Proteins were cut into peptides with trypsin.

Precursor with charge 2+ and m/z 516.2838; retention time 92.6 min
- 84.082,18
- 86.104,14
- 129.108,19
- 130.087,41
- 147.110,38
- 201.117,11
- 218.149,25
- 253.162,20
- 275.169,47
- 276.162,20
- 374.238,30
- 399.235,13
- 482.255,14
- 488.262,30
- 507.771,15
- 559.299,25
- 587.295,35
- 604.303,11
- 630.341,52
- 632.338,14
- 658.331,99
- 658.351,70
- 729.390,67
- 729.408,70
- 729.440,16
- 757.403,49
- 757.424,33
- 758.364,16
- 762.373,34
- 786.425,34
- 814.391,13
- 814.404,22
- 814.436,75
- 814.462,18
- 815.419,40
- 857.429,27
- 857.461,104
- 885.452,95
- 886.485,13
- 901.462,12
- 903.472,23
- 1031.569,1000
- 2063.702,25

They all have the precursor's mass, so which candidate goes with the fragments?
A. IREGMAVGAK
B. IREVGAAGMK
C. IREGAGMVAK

A = IREGMAVGAK. In terms of matched b and y ions, the counts are 10 for A, 3 for B and 5 for C.

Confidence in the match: 99%
Labelled peaks: 218.149 y(2), 275.169 y(3), 374.238 y(4), 762.373 y(8), 399.235 b(3), 587.295 b(5), 658.331 b(6), 757.403 b(7), 814.436 b(8), 885.452 b(9), 130.087 y(1)-NH3, 559.299 y(6)-NH3, 901.462 y(9)-NH3, 253.162 b(2)-NH3, 630.341 a(6), 729.408 a(7), 786.425 a(8), 857.461 a(9), 507.771 p-NH3++, 1031.569 p